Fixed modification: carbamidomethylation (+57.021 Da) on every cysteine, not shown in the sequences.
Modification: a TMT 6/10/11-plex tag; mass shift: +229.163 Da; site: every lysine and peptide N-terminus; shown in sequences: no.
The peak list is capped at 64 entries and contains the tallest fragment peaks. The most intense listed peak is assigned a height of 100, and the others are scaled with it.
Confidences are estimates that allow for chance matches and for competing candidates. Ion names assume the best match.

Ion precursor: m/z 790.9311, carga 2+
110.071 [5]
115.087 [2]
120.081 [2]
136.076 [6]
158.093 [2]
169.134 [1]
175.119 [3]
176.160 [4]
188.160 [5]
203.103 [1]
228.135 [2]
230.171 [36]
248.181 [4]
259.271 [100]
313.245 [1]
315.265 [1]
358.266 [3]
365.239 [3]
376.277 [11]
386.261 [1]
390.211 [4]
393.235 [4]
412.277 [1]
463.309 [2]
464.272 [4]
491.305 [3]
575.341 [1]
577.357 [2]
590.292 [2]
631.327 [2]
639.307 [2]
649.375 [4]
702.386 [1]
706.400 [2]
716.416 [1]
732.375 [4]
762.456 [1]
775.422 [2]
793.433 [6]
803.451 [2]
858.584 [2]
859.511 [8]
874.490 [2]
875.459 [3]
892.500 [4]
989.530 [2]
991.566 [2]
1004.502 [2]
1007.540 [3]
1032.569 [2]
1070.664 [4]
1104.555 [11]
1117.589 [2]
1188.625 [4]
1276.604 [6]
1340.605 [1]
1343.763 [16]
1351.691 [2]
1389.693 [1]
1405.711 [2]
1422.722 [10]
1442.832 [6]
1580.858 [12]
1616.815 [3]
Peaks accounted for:
* 136.08 = Imm-Y
* 158.09 = y1-NH3
* 175.12 = y1
* 230.17 = whole tag
* 365.24 = a1
* 390.21 = y4
* 393.24 = b1
* 464.27 = b2
* 577.36 = b3
* 590.29 = y6
* 706.40 = b4
* 775.42 = b5-H2O
* 793.43 = b5
* 874.49 = b6-H2O
* 875.46 = y9
* 892.50 = b6
* 991.57 = b7
* 1004.50 = y10
* 1117.59 = y11
* 1188.63 = y12
* 1580.86 = precursor
First choice: YALESVVAEGTGR
Estimated probability: 0.99
Modified residues: only the fixed ones | Calculated monoisotopic mass: 1579.8409 Da | Bond coverage: 9 of 12 | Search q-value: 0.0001 | Source protein: Stage V sporulation protein D (spoVD, Q03524) | Protein positions: 472-484

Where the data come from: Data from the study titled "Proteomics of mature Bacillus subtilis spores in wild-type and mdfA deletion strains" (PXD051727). Species sampled: Bacillus subtilis PY79. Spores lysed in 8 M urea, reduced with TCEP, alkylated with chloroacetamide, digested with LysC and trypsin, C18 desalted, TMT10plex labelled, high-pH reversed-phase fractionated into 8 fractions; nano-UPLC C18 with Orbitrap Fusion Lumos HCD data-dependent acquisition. Conditions of this sample: strain: PY79; material: mature spores; extract: high pH reversed-phase peptide fraction; fraction: 3. Protease used: trypsin.